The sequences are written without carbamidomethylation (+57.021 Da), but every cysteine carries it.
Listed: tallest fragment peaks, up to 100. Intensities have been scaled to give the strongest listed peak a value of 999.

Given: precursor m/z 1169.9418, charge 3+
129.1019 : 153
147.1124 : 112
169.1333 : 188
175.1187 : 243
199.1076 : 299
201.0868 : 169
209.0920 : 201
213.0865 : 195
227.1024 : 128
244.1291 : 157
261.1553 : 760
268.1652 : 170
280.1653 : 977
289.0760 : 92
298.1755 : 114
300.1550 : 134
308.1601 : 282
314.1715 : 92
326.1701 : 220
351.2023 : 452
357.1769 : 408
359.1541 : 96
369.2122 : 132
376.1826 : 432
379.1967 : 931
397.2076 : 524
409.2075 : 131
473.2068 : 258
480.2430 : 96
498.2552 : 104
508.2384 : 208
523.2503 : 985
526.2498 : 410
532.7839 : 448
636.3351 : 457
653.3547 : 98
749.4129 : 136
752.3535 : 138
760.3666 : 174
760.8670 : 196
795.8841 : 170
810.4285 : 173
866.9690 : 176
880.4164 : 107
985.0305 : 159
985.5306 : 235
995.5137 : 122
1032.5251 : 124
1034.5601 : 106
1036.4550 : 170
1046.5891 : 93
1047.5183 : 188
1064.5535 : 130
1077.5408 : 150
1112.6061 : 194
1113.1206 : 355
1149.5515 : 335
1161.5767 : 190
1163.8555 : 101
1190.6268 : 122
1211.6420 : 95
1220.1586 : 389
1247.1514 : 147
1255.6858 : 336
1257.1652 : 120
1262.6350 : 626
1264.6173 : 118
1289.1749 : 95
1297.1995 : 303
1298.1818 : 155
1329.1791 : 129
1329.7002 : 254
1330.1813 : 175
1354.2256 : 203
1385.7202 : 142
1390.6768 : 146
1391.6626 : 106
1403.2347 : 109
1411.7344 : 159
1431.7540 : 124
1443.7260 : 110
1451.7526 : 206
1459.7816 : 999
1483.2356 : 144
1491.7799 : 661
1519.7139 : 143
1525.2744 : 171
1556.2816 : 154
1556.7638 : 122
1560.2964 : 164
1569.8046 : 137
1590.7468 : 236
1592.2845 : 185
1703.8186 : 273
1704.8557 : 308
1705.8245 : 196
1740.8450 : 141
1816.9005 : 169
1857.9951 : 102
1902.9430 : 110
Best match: EPVAEPDIM[+15.9949]ATNGVVHVITNVLQPPANRPQER
Reliability: 0.99
Mass error: +2.7 ppm | Intensity explained: 44% | From protein: Transforming growth factor-beta-induced protein ig-h3 (TGFBI, Q15582)
Explained peaks:
mz,ion
175.1187,y1
199.1076,a2
209.0920,b2-H2O
227.1024,b2
268.1652,internal PVA
298.1755,a3
300.1550,internal VAE
308.1601,b3-H2O
326.1701,b3
369.2122,a4
379.1967,b4-H2O
397.2076,b4
473.2068,internal PDIM[+15.9949]
498.2552,a5
508.2384,b5-H2O
526.2498,b5
532.7839,y9++
653.3547,y11++
810.4285,y14++
866.9690,y15++
985.0305,y17++
985.5306,y17++ isotope
995.5137,b19++
1034.5601,y18++
1047.5183,y9-NH3
1064.5535,y9
1112.6061,y20++
1211.6420,y22-NH3++
1220.1586,y22++
1247.1514,y23-NH3++
1255.6858,y23++
1262.6350,b24-NH3++
1297.1995,y24-CH4SO++
1329.1791,y24++
1385.7202,y25++
1403.2347,b27-H2O++
1459.7816,y27-CH4SO++
1491.7799,y27++
1556.2816,y28++

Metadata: This one is from Homo sapiens. Recorded for this sample: clinical group: histologically normal; time: adult; material: urinary bladder; extract: basic reversed-phase peptide fractionation; method: basic reversed-phase fractionation, LTQ Orbitrap Elite; fraction: 09. Digest: trypsin. Fragmented using HCD.